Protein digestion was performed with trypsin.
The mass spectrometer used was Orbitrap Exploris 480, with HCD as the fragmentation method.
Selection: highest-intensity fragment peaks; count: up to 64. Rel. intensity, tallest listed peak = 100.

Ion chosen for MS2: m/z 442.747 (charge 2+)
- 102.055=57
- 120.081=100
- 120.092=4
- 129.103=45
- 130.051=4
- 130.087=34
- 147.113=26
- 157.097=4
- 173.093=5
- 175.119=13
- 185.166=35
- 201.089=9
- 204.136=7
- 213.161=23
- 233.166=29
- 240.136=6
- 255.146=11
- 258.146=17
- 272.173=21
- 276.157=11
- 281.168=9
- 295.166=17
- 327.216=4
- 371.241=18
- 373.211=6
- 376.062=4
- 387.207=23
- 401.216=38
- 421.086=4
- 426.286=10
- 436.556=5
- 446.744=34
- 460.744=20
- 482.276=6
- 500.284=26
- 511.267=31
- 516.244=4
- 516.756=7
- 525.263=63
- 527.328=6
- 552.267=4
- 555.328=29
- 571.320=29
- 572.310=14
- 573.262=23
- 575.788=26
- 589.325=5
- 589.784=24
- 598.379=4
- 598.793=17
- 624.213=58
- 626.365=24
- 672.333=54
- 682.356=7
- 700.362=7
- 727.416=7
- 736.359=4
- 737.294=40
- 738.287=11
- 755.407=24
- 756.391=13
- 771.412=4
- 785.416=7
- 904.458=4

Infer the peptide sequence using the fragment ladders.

In neutral form, the 2+ precursor at m/z 442.747 has a mass of 883.479 Da.

The y series goes from the C-terminus, and its starting value is water plus a proton (19.018):
y1 175.119: +156.101 = R
y3 401.216: +226.097 = a gap that could be E + P
y4 516.244: +115.028 = D
y5 573.262: +57.018 = G
y6 672.333: +99.071 = V
y7 785.416: +113.083 = L/I
Interval from the last y ion to the full peptide (MH+): 99.07 = V

The steps fix VLVGD[226.097]R, where a mass stands for residues that they leave open. Read L as L or I.

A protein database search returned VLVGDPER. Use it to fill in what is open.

PE accounts for the 226.097 gap (calc. 226.095).
The whole peptide comes to 883.476 Da, against 883.479 measured.

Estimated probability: 0.98
Matched peaks: [(102.055, "immonium E"), (175.119, "y1"), (185.166, "a2"), (213.161, "b2"), (401.216, "y3"), (516.244, "y4"), (573.262, "y5"), (672.333, "y6"), (785.416, "y7")]
Apparently also in the isolation window: ARVVEAEAEVPR (3+), giving y2 272.173, b3 327.216, y3 371.241, b4 426.286, y4 500.284, b5 555.328, y5 571.320, b6 626.365, y6 700.362, b7 755.407